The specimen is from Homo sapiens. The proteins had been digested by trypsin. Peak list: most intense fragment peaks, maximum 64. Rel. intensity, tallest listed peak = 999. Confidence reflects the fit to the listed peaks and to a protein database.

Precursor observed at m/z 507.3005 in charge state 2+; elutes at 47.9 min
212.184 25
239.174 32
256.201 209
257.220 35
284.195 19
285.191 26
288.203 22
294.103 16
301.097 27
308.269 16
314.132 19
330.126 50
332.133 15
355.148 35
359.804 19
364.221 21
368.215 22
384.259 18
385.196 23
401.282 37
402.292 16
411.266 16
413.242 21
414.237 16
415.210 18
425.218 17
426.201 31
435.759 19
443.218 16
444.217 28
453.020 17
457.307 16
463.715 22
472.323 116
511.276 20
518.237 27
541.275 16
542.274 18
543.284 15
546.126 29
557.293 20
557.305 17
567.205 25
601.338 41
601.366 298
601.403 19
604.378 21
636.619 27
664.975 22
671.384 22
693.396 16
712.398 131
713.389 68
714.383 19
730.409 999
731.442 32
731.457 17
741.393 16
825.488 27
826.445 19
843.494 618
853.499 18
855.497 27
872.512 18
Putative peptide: (cam)-LLEEALLR
Estimated probability: 85%
Close rivals: none of these (15%)
PTMs: carbamidomethylation on the N-terminus; Molecular formula: C45H80N12O14; Share of listed intensity explained: 71%; Backbone bonds with an ion: 6 of 7; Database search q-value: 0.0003; Order not fixed by the main ion series: L7-R8
What each peak is: a2 at 256.201, b2 at 284.195, y2 at 288.203, int. EEA at 330.126, y3-NH3 at 384.259, y3 at 401.282, b3 at 413.242, y4 at 472.323, b4 at 542.274, y5 at 601.366, y6-H2O at 712.398, y6-NH3 at 713.389, y6 at 730.409, y7-H2O at 825.488, y7 at 843.494